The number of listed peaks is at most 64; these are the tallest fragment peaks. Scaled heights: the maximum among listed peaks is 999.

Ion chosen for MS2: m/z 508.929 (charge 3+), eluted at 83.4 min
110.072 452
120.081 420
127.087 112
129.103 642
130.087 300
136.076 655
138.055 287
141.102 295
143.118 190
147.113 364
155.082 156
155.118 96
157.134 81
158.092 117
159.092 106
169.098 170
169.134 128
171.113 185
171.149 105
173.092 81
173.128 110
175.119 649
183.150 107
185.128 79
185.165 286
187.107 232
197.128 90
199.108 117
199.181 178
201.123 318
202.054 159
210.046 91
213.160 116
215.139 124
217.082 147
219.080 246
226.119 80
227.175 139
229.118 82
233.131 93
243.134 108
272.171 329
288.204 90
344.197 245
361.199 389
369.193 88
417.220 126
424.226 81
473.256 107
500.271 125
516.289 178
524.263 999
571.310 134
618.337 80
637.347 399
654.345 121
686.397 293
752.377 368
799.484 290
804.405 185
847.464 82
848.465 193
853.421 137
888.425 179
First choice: KIEEATTDIYWR, high, 99%
PTMs: none
Formula: C69H105N17O22
Explained intensity: 32%
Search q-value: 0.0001
Protein: Aminopeptidase-like protein AC3.5 (AC3.5, Q17405)
Location: 1048-1059
Neutral mass: 1523.765 Da
Interpreted peaks: {"175.119": "y1", "361.199": "y2", "524.263": "y3", "637.347": "y4", "752.377": "y5", "853.421": "y6", "500.271": "b4", "571.310": "b5", "888.425": "b8", "158.092": "y1-NH3", "654.345": "b6-H2O", "136.076": "Y immonium", "159.092": "W immonium"}

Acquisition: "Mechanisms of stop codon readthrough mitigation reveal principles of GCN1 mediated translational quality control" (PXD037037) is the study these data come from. The study covers Caenorhabditis elegans and Homo sapiens. The protein sample was treated with trypsin for digestion. The instrument in this experiment was Q Exactive HF; ions were fragmented by HCD.